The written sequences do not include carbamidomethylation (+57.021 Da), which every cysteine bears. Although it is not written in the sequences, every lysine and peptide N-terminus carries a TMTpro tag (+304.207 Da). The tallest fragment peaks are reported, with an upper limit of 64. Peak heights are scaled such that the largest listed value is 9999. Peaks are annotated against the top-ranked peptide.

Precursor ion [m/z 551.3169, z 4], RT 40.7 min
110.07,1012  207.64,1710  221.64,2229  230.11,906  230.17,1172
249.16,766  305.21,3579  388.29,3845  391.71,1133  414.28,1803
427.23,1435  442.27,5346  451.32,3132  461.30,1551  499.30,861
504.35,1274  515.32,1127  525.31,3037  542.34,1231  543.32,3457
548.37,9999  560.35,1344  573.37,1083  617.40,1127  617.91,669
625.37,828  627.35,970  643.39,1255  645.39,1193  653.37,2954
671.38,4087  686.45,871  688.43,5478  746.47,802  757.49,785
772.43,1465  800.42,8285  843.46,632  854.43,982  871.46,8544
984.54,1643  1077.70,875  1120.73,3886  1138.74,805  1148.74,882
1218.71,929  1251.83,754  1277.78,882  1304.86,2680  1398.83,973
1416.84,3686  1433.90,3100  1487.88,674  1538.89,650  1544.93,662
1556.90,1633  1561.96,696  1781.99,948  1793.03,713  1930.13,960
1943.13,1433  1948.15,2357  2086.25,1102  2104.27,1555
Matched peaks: 451.32 = y1 +K; 548.37 = y2 +P; 1218.71 = y5 +KAS[Phospho]; 442.27 = b1 +H; 221.64 = b1++; 543.32 = b2 +T; 671.38 = b3 +Q; 800.42 = b4 +E; 871.46 = b5 +A; 984.54 = b6 +L; 1416.84 = b7 +K; 1487.88 = b8 +A; 688.43 = y4-H3PO4; 1120.73 = y5-H3PO4; 1304.86 = y7-H3PO4; 1433.90 = y8-H3PO4; 1561.96 = y9-H3PO4; 525.31 = b2-H2O; 653.37 = b3-H2O; 391.71 = b4-H2O++; 854.43 = b5-NH3; 427.23 = b5-H2O++; 1398.83 = b7-H2O; 1556.90 = b9-H3PO4; 414.28 = a1; 515.32 = a2; 643.39 = a3; 772.43 = a4; 843.46 = a5; 230.11 = int(TQ); 504.35 = int(KA); 746.47 = int(EALK); 110.07 = Imm-H; 305.21 = tag ion
Proposed peptide: HTQEALKAS[Phospho]PK, 0.99
Theoretical neutral mass: 2201.2391 Da
Share of listed intensity explained: 73%
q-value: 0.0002
Residues the ladder does not order: none

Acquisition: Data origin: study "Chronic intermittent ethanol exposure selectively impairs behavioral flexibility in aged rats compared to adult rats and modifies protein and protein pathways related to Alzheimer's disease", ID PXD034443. Biological source: Rattus norvegicus. Sample conditions: material: hippocampus; time: young adult (8 weeks old at start); tmt mix: ethanol gavage and water gavage rats; fraction: 1. The digestion used trypsin. The instrument used was Q Exactive HF.